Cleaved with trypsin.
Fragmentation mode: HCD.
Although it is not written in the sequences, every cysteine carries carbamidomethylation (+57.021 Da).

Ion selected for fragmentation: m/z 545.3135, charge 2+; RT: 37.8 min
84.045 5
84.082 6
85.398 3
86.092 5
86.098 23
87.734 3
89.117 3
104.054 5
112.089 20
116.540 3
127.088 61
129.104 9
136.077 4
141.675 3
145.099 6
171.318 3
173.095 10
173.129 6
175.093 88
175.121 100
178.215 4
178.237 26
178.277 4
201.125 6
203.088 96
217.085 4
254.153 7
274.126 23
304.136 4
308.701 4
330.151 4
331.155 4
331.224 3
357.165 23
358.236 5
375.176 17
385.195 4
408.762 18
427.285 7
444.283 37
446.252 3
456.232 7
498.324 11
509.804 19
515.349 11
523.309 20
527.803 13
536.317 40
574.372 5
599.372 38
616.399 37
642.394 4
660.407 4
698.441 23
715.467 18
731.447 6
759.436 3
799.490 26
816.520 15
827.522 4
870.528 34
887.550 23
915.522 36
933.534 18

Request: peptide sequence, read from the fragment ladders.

Neutral mass 1088.612 Da (precursor m/z 545.3135, 2+).

y-ion series, C-terminus onward, starting at 19.018 (water plus a proton):
y1 175.121: +156.103 = R
y2 331.224: +156.103 = R
y4 515.349: +184.125 = a gap that could be A + L/I
y5 616.399: +101.050 = T
y6 715.467: +99.068 = V
y7 816.520: +101.053 = T
y8 887.550: +71.030 = A
MH+ minus the last y ion: 202.07 = a gap that could be A + M, or D + S

b ladder, read from the N-terminal end, beginning with a proton (1.007):
b2 203.088: +202.081 = a gap that could be A + M, or T + T
b3 274.126: +71.038 = A
b4 375.176: +101.050 = T
b ion 915.522: +540.346 = a gap, left open
Whole peptide (MH+, less water) minus the last b ion: 156.09 = R

These steps get as far as [202.081]ATVT[184.125]RR, leaving the gaps open.

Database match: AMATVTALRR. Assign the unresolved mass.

202.081 Da is AM, whose residues add up to 202.078.
184.125 Da is AL, whose residues add up to 184.121.
Peptide mass: 1088.612 Da (calculated).

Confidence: very high
Ion assignments: y1 175.121 | y2 331.224 | y4 515.349 | y5 616.399 | y5^2+ 308.701 | y6 715.467 | y6^2+ 358.236 | y7 816.520 | y7^2+ 408.762 | y8 887.550 | y8^2+ 444.283 | y9^2+ 509.804 | b2 203.088 | b3 274.126 | b4 375.176 | b9 915.522 | y3-17 427.285 | y4-17 498.324 | y5-17 599.372 | y6-17 698.441 | y7-17 799.490 | y8-17 870.528 | b4-18 357.165 | b5-18 456.232 | a2 175.093 | precursor-18^2+ 536.317 | int AT-28 145.099 | int AT 173.095 | int TV-28 173.129 | int TV 201.125 | int MAT 304.136 | imm. L/I 86.098 | imm. M 104.054 | imm. R-17 112.089